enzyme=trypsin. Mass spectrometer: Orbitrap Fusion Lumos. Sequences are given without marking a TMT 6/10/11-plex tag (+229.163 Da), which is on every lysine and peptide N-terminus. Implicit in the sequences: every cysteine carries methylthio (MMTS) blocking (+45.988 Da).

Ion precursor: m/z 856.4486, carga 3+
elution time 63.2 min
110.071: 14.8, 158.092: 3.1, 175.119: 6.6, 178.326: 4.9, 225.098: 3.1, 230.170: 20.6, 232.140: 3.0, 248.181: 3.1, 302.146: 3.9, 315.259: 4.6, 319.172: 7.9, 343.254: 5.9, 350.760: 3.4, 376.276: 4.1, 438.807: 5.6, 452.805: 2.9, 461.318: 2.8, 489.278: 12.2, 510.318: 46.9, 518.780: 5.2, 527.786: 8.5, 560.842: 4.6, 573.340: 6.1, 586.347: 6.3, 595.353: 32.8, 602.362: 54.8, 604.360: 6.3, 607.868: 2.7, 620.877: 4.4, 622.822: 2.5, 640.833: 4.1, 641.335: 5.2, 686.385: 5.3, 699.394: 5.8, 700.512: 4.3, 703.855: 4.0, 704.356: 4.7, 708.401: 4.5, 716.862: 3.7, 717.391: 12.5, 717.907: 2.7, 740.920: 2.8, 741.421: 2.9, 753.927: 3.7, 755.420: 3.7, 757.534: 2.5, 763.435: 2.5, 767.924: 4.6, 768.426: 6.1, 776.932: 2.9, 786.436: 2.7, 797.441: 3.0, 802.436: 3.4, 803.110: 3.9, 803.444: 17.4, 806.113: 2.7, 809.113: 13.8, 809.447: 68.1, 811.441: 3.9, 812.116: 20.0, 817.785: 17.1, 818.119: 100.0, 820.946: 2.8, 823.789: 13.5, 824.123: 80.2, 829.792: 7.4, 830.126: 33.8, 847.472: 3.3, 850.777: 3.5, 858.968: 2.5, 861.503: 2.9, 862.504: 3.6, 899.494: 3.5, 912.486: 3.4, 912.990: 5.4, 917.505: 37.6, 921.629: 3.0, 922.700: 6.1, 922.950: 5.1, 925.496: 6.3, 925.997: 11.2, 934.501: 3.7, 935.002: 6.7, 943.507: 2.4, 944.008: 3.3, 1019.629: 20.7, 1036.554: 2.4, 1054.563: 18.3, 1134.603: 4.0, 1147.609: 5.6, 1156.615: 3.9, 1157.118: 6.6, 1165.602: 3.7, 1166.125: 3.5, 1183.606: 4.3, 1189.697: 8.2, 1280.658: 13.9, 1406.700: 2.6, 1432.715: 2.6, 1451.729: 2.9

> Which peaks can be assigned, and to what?
175.119  y1 +R
232.140  y2 +G
319.172  y3 +S
489.278  y5 +GI
602.362  y6 +L
717.391  y7 +D
917.505  y9 +SL
1054.563  y10 +H
527.786  y10²⁺
1183.606  y11 +E
1280.658  y12 +P
640.833  y12²⁺
343.254  b1 +L
700.512  b2 +K
350.760  b2²⁺
757.534  b3 +G
452.805  b4²⁺ +F
1019.629  b5 +D
510.318  b5²⁺
560.842  b6²⁺ +T
158.092  y1-NH3
302.146  y3-NH3
899.494  y9-H2O
1036.554  y10-H2O
518.780  y10-H2O²⁺
1165.602  y11-H2O
1189.697  b7-H3PO4
595.353  b7-H3PO4²⁺
708.401  b9-H3PO4²⁺
776.932  b10-H3PO4²⁺
934.501  b13-H3PO4²⁺
315.259  a1
823.789  p-H3PO4³⁺
850.777  p-NH3³⁺
110.071  imm. H
230.170  tag ion
641.335  y12²⁺+i
935.002  b13-H3PO4²⁺+i

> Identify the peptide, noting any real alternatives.
- LKGFDTS[Phospho]PEHSLDLGISGR (prob. 98%)

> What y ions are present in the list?
y1, y2, y3, y5, y6, y7, y9, y10, y11 and y12.